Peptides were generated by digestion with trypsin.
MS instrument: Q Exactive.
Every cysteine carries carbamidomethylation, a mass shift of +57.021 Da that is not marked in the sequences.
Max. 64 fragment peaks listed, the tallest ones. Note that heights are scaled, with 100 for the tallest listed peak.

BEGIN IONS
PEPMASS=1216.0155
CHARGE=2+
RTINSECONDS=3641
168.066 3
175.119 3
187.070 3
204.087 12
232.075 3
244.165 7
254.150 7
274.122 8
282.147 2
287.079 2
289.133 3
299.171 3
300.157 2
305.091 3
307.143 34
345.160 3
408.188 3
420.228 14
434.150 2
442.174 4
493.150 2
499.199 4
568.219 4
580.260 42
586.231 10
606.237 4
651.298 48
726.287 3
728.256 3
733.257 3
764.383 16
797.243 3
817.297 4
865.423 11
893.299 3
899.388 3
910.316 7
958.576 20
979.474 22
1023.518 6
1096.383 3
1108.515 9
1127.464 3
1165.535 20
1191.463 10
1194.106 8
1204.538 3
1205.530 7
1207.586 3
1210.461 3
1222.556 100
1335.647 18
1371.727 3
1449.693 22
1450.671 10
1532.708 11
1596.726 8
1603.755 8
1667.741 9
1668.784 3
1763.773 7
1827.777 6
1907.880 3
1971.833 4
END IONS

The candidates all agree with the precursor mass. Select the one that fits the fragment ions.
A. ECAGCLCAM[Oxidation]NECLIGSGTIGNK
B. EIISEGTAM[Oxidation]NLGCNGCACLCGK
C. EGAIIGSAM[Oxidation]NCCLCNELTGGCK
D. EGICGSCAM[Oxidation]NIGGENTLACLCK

Answer: D (EGICGSCAM[Oxidation]NIGGENTLACLCK). Per candidate, the matched b and y ions number 0 for A, 0 for B, 2 for C and 19 for D.

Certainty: 0.99
Interpreted peaks: {"b2": 187.070, "internal CA": 232.075, "internal IC": 274.122, "b3-H2O": 282.147, "internal CGS-H2O": 287.079, "y2-H2O": 289.133, "b3": 300.157, "internal CGS": 305.091, "y2": 307.143, "internal LAC": 345.160, "y3": 420.228, "internal CLC": 434.150, "b4-H2O": 442.174, "b5-H2O": 499.199, "y4": 580.260, "b6-H2O": 586.231, "y5": 651.298, "y6": 764.383, "b8-H2O": 817.297, "y7": 865.423, "y8": 979.474, "b10": 1096.383, "y9": 1108.515, "y10": 1165.535, "b11-H2O": 1191.463, "y11-H2O": 1204.538, "y11-NH3": 1205.530, "y11": 1222.556, "y12": 1335.647, "y13": 1449.693, "y14": 1596.726, "y15-CH4SO": 1603.755, "y15": 1667.741, "y16": 1827.777, "y18": 1971.833}